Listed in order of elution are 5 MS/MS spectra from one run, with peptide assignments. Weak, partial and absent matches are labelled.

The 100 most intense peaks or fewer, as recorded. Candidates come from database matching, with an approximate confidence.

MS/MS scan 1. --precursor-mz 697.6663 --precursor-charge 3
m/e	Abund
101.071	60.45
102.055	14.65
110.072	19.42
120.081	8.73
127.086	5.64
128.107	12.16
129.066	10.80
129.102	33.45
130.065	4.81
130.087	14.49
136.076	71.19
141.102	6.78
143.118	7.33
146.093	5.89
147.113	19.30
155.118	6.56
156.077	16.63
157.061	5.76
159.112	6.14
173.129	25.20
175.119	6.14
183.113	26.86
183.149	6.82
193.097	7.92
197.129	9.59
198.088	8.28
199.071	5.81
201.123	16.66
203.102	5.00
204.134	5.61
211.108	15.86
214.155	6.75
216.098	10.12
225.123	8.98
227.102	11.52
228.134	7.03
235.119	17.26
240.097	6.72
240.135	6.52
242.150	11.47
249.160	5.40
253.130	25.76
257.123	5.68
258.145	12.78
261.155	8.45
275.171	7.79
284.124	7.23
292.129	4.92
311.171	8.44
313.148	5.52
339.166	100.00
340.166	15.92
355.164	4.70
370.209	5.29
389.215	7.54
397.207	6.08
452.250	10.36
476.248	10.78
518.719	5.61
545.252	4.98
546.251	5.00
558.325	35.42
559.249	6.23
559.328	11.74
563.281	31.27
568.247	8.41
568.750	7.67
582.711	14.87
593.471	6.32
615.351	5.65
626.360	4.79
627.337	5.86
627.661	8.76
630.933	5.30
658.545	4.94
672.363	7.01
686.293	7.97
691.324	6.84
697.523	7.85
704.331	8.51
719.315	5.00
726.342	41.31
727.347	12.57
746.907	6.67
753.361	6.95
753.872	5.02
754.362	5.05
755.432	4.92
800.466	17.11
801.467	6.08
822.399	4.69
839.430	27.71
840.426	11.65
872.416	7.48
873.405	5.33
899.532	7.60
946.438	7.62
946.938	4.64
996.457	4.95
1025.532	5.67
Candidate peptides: no reliable match

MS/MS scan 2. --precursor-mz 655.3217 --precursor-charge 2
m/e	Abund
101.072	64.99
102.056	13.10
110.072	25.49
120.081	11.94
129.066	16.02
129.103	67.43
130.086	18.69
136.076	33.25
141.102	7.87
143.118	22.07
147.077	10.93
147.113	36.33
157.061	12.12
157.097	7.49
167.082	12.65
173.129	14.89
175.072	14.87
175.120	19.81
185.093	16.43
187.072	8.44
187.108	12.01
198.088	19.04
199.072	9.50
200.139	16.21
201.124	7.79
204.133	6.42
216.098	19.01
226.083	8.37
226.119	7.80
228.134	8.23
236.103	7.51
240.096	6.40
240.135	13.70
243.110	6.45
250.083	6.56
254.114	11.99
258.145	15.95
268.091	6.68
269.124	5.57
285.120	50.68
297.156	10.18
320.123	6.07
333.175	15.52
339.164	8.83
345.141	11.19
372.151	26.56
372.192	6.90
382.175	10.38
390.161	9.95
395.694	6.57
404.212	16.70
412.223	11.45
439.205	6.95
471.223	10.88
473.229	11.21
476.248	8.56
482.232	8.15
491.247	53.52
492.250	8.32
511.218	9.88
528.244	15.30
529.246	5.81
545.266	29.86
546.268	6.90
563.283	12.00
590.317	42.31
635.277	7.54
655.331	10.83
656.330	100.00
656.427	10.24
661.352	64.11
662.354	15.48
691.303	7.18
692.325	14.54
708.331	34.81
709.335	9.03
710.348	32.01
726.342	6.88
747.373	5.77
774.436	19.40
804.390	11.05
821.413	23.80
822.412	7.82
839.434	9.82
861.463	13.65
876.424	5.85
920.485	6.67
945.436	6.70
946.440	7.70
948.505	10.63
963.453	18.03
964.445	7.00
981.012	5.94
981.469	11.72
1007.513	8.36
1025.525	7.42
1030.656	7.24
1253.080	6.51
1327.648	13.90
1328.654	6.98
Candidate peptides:
1. SSQSVLYS[-18.0106]SNQK (85%)
Elemental formula: C55H88N16O21
Residues whose order the peaks leave open: S9-Q11
Peaks accounted for: 129.103 (y1-18), 101.072 (Imm-Q), 285.120 (b3-18), 147.113 (y1), 708.331 (y6), 136.076 (Imm-Y), 545.266 (y5), 372.151 (b4-18), 821.413 (y7), 130.086 (y1-17), 258.145 (y2-17), 528.244 (y5-17), 175.072 (b2), 157.061 (b2-18), 804.390 (y7-17), 147.077 (a2), 471.223 (b5-18), 390.161 (b4), 709.335 (y6 isotope), 476.248 (y4), 1007.513 (y9), 822.412 (y7 isotope), 691.303 (y6-17), 372.192 (y3-17), 546.268 (y5 isotope), 920.485 (y8), 320.123 (internal YS[-18.0106]S), 529.246 (y5-17 isotope), 747.373 (b7-18)

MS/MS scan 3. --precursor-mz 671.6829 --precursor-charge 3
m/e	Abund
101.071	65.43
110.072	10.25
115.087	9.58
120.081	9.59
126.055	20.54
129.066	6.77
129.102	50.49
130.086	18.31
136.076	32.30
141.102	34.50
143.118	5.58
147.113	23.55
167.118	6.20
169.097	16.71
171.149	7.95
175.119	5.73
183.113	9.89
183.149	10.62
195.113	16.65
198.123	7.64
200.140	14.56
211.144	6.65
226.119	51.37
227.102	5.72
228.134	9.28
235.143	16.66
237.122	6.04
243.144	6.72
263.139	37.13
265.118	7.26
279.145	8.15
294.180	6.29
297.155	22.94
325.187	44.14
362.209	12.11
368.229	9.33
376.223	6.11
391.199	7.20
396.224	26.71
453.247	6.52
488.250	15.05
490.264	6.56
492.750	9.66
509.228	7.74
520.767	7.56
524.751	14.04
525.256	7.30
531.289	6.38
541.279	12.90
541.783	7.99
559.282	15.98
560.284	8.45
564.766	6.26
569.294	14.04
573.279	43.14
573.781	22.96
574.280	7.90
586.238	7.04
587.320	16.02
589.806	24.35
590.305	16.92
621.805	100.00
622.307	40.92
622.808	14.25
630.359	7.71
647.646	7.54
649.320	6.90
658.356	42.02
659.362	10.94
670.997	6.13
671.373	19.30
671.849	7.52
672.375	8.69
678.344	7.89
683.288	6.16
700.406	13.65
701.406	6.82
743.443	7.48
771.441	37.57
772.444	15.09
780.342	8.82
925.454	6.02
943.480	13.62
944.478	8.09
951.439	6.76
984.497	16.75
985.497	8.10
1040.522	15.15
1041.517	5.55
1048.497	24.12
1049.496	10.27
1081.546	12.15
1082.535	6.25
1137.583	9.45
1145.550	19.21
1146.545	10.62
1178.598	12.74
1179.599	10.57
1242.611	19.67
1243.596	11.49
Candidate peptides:
1. APQVYVLPPPEEE[+57.0215]MTKK (25%)
2. APQVYVLPPPEE[+57.0215]EMTKK (20%)
3. APQVYVLPPPEEEM[+57.0215]TKK (20%)
4. APQVYVLPPPEEEMTK[+57.0215]K (10%)
The peaks do not settle the modification site.
Peaks accounted for (top candidate): 621.805 (y10^2+), 101.071 (Imm-Q), 129.102 (y1-18), 325.187 (internal PQV), 573.279 (y9^2+), 658.356 (b6), 622.307 (y10^2+ isotope), 771.441 (b7), 141.102 (a2), 136.076 (Imm-Y), 396.224 (b4), 1048.497 (y8), 147.113 (y1), 573.781 (y9^2+ isotope), 297.155 (b3), 1242.611 (y10), 1145.550 (y9), 130.086 (y1-17), 169.097 (b2), 587.320 (internal PQVYV), 559.282 (b5), 772.444 (b7 isotope), 488.250 (internal PQVY), 622.808 (y10^2+ 2nd isotope), 524.751 (y8^2+), 700.406 (internal PQVYVL), 541.279 (b5-18), 362.209 (internal VYV), 659.362 (b6 isotope), 1146.545 (y9 isotope), 1049.496 (y8 isotope), 368.229 (a4), 560.284 (b5 isotope), 279.145 (b3-18), 574.280 (y9^2+ 2nd isotope), 678.344 (y11^2+), 630.359 (a6), 743.443 (a7), 525.256 (y8^2+ isotope), 391.199 (internal QVY), 701.406 (internal PQVYVL isotope), 951.439 (y7), 490.264 (y4-17), 531.289 (a5), 564.766 (y9-17^2+), 376.223 (internal YVL), 925.454 (b16-17^2+)

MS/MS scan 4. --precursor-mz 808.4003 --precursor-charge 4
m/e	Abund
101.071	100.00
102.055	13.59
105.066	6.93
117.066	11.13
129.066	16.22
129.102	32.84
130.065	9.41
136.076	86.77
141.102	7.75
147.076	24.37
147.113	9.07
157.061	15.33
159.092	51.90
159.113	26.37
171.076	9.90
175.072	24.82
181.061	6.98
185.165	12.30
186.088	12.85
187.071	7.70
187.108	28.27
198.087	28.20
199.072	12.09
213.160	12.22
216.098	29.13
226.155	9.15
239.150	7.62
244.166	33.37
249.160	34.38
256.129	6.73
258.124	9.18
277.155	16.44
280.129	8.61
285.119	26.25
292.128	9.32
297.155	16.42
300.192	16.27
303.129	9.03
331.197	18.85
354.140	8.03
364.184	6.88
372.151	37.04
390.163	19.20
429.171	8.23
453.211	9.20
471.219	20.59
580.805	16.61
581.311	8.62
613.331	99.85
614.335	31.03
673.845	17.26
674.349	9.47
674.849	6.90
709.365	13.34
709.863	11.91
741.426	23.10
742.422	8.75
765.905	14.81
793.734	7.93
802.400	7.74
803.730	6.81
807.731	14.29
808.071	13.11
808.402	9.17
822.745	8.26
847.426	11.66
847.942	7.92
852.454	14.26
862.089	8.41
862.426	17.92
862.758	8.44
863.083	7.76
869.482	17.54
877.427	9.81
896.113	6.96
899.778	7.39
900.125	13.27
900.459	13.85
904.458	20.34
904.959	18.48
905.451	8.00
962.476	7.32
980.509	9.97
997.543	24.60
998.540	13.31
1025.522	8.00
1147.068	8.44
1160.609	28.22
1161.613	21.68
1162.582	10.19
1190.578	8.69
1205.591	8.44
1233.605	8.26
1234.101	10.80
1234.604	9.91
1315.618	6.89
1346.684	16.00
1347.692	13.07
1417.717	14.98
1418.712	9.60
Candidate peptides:
1. SSQSVLYSSNQK[+114.0317]NYLAWYQQKPGQSPK (90%)
Elemental formula: C144H216N38O47
Residues whose order the peaks leave open: V5-Y7, S9-Q11, N13-Y14, P22-Q24
Peaks accounted for: 101.071 (Imm-Q), 613.331 (y6), 136.076 (Imm-Y), 159.092 (Imm-W), 372.151 (b4-18), 249.160 (internal LY-28), 244.166 (y2), 129.102 (y1-18), 614.335 (y6 isotope), 216.098 (internal SQ), 187.108 (internal SV), 1160.609 (y10), 198.087 (internal SQ-18), 159.113 (internal SV-28), 285.119 (b3-18), 175.072 (b2), 997.543 (y9), 147.076 (a2), 741.426 (y7), 1161.613 (y10 isotope), 471.219 (b5-18), 904.458 (y15^2+), 390.163 (b4), 331.197 (y3), 904.959 (y15^2+ isotope), 869.482 (y8), 673.845 (y11^2+), 580.805 (y10^2+), 277.155 (internal LY), 300.192 (internal SVL), 1346.684 (y11), 157.061 (b2-18), 1417.717 (y12), 765.905 (y13^2+), 852.454 (y8-17), 709.365 (y12^2+), 998.540 (y9 isotope), 1347.692 (y11 isotope), 186.088 (internal GQ), 185.165 (internal VL-28), 213.160 (internal VL), 709.863 (y12^2+ isotope), 1234.101 (y20^2+ isotope), 980.509 (y9-17), 1234.604 (y20^2+ 2nd isotope), 1418.712 (y12 isotope), 674.349 (y11^2+ isotope), 292.128 (internal YQ), 258.124 (internal AW), 808.402 (precursor^4+), 226.155 (y2-18), 147.113 (y1), 303.129 (b3), 581.311 (y10^2+ isotope), 822.745 (y20^3+), 1233.605 (y20^2+), 1025.522 (y16^2+), 793.734 (y19^3+), 674.849 (y11^2+ 2nd isotope), 364.184 (internal LYS)

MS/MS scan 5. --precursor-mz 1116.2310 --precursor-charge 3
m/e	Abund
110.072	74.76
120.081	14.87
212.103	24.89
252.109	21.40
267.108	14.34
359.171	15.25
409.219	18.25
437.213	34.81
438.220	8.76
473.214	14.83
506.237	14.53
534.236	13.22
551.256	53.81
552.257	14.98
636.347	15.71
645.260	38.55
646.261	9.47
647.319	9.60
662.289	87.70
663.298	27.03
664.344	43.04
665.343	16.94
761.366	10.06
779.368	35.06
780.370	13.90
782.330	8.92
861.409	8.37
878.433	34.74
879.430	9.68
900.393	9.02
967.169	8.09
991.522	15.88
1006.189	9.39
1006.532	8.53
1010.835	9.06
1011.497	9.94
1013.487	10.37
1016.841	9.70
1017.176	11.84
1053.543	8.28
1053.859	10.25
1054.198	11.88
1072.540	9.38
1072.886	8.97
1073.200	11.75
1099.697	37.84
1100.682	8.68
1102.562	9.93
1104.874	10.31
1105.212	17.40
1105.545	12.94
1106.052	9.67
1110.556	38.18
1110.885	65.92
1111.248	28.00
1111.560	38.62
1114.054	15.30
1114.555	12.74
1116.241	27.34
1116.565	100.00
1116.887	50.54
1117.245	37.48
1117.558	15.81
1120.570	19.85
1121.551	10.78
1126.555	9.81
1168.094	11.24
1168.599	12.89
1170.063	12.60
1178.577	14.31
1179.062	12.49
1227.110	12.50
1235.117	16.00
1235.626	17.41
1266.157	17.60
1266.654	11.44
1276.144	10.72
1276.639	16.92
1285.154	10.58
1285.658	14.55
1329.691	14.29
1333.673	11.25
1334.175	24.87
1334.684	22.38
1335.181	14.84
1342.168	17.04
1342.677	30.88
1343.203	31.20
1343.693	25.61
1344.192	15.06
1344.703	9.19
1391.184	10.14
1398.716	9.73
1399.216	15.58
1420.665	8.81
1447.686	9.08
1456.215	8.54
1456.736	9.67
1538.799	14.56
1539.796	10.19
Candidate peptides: unassigned

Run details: Peptides were produced with trypsin as the protease. The spectra come from Q Exactive HF, and fragmentation was by HCD.